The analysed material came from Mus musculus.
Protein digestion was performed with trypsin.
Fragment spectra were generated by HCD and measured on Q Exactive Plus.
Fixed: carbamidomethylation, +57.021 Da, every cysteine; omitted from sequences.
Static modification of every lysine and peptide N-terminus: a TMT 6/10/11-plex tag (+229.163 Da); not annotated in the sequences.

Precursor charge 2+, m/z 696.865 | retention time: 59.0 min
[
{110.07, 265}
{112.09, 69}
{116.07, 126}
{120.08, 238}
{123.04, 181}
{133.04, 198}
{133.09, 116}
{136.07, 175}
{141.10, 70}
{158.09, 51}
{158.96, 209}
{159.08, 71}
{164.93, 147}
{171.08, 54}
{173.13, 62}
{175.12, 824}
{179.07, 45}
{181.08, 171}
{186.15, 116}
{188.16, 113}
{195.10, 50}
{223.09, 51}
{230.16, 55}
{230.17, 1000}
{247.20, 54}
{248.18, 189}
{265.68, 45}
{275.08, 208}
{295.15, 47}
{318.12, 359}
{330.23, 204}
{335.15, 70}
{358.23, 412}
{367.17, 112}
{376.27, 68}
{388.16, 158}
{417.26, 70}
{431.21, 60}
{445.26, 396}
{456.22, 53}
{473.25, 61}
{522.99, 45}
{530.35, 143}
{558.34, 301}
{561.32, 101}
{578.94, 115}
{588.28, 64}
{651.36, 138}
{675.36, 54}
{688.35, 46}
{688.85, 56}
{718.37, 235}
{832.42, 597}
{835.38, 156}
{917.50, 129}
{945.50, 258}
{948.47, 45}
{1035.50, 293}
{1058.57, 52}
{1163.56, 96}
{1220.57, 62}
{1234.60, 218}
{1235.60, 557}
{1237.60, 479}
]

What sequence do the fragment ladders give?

The precursor ion (m/z 696.865, charge 2+) has a neutral mass of 1391.715 Da.

y-ion ladder, read starting at the C-terminus, from H2O plus a proton (19.018):
y1 175.12: +156.10 = R
y2 335.15: +160.03 = C(+57.02)
y4 561.32: +226.17 = a mass that would fit L/I + L/I
y5 675.36: +114.04 = N
y6 835.38: +160.02 = C(+57.02)
y7 948.47: +113.09 = L/I
y8 1035.50: +87.03 = S
Whole peptide (MH+) minus the last y ion: 357.22 = Q with the terminal +229.16

Start at 1.007 (a proton) and follow the b series from the N-terminus:
b1 358.23: +357.22 = Q with the terminal +229.16
b2 445.26: +87.03 = S
b3 558.34: +113.08 = L/I
b4 718.37: +160.03 = C(+57.02)
b5 832.42: +114.05 = N
b6 945.50: +113.08 = L/I
b7 1058.57: +113.07 = L/I
Mass difference, last b ion to MH+ minus H2O: 316.14 = tentatively C(+57.02) + R, order unknown

The match is the peptide QSICNLLCR. Its calculated mass is 1391.722 Da. The ladders do not distinguish L from I.

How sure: 0.99
Fragment assignments: {"immonium R-NH3": 112.09, "immonium C(cam)": 133.04, "y1-NH3": 158.09, "y1": 175.12, "cleaved tag": 230.17, "CN internal": 275.08, "y2-NH3": 318.12, "a1": 330.23, "y2": 335.15, "b1": 358.23, "ICN internal": 388.16, "a2": 417.26, "y3-NH3": 431.21, "b2": 445.26, "a3": 530.35, "b3": 558.34, "y4": 561.32, "y5": 675.36, "precursor-NH3²⁺": 688.35, "precursor-NH3²⁺+i": 688.85, "b4": 718.37, "b5": 832.42, "y6": 835.38, "a6": 917.50, "b6": 945.50, "y7": 948.47, "y8": 1035.50, "b7": 1058.57}